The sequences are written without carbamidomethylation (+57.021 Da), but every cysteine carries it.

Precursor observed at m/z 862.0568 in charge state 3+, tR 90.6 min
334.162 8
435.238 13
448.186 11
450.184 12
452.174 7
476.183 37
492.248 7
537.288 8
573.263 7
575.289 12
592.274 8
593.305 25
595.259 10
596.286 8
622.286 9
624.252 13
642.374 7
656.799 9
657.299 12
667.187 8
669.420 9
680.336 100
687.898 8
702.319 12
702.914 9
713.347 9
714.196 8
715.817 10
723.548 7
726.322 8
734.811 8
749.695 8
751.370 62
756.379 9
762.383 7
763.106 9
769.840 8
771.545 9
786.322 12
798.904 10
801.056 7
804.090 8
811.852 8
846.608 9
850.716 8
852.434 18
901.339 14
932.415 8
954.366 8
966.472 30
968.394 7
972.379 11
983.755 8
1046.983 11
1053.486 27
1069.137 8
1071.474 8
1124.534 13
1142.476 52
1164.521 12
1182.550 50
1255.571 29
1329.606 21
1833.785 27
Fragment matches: [(435.238, "y3 +PYR"), (593.305, "y5 +GT"), (680.336, "y6 +S"), (751.370, "y7 +A"), (852.434, "y8 +T"), (966.472, "y9 +N"), (1053.486, "y10 +S"), (1182.550, "y11 +E"), (1329.606, "y12 +F"), (476.183, "b5"), (786.322, "b7 +FY"), (901.339, "b8 +D"), (972.379, "b9 +A"), (1142.476, "b11 +GL"), (1255.571, "b12 +L"), (1833.785, "b17"), (575.289, "y5-H2O"), (1164.521, "y11-H2O"), (656.799, "y12-NH3 2+"), (713.347, "y13-NH3 2+"), (1124.534, "y21-NH3 2+"), (954.366, "b9-H2O"), (448.186, "a5"), (657.299, "y12-NH3 2+ isotope")]
Possible sequences:
- DGM[Oxidation]GVFYDAGLLFESNTASGTPYR: 0.99
Modified residues: oxidation on M3
Calculated monoisotopic mass: 2583.1588 Da
Bond coverage: 14 of 23
Stretches of unproven order: D1-V5, F6-Y7, G10-L11, G20-T21, P22-R24

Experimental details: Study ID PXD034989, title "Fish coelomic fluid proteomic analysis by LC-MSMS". Digest: trypsin. Run on timsTOF Pro.